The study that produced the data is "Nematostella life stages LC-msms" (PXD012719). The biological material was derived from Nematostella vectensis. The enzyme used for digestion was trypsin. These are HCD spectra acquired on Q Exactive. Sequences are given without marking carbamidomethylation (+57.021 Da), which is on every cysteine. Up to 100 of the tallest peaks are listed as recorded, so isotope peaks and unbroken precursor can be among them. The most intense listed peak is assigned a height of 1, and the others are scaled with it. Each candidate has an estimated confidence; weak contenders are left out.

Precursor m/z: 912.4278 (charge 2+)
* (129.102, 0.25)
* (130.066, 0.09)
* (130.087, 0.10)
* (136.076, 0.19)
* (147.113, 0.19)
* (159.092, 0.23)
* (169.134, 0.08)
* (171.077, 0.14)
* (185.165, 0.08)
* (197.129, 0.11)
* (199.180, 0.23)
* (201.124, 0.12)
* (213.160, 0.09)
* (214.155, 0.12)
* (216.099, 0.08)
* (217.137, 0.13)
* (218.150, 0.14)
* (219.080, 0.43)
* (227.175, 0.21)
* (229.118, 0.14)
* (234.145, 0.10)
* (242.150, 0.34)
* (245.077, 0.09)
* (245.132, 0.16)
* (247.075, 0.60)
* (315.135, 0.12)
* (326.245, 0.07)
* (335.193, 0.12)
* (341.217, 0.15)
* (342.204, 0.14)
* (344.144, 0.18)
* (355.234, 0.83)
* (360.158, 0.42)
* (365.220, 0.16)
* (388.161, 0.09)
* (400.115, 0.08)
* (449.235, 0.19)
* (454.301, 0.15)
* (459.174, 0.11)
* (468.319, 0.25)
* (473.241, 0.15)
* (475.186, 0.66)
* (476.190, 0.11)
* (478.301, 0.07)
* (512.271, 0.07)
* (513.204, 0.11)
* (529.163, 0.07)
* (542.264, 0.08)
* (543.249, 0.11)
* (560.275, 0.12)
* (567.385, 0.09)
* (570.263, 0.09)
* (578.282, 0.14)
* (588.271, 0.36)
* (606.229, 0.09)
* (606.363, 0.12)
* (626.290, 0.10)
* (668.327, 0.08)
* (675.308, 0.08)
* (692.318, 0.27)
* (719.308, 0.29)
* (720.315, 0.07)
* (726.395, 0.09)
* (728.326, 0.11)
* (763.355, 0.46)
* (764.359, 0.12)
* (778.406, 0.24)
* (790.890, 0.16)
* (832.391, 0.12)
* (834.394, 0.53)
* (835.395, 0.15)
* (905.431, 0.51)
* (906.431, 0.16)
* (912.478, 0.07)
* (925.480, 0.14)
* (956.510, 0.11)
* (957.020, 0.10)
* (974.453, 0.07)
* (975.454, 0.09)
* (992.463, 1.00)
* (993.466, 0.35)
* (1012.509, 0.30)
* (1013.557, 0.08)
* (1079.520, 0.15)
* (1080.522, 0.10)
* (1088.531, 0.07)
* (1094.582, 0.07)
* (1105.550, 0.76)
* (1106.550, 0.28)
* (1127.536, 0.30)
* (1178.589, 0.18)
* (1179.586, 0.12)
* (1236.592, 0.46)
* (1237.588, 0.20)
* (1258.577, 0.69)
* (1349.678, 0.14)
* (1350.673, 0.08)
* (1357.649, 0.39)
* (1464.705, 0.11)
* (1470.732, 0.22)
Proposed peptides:
1. DMLDLMLSAAANENTSK	almost certain, 99%
Formula: C74H126N20O29S2 | Theoretical neutral mass: 1822.8441 Da | Error: -1.7 ppm | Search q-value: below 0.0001 | Measured neutral mass: 1822.841 Da | Residues whose order the peaks leave open: D1-M2
Annotation: 129.102 (y1-H2O); 130.087 (y1-NH3); 147.113 (y1); 201.124 (internal LS); 216.099 (internal NT); 217.137 (internal ML-CO); 219.080 (a2); 229.118 (internal LD); 234.145 (y2); 245.132 (internal ML); 247.075 (b2); 335.193 (y3); 342.204 (internal LDL); 360.158 (b3); 449.235 (y4); 473.241 (internal MLDL); 475.186 (b4); 476.190 (b4 isotope); 560.275 (y5-H2O); 570.263 (b5-H2O); 578.282 (y5); 588.271 (b5); 692.318 (y6); 719.308 (b6); 720.315 (b6 isotope); 763.355 (y7); 764.359 (y7 isotope); 832.391 (b7); 834.394 (y8); 835.395 (y8 isotope); 905.431 (y9); 906.431 (y9 isotope); 974.453 (y10-H2O); 992.463 (y10); 993.466 (y10 isotope); 1088.531 (y11-NH3); 1105.550 (y11); 1106.550 (y11 isotope); 1236.592 (y12); 1237.588 (y12 isotope); 1349.678 (y13); 1350.673 (y13 isotope); 1464.705 (y14)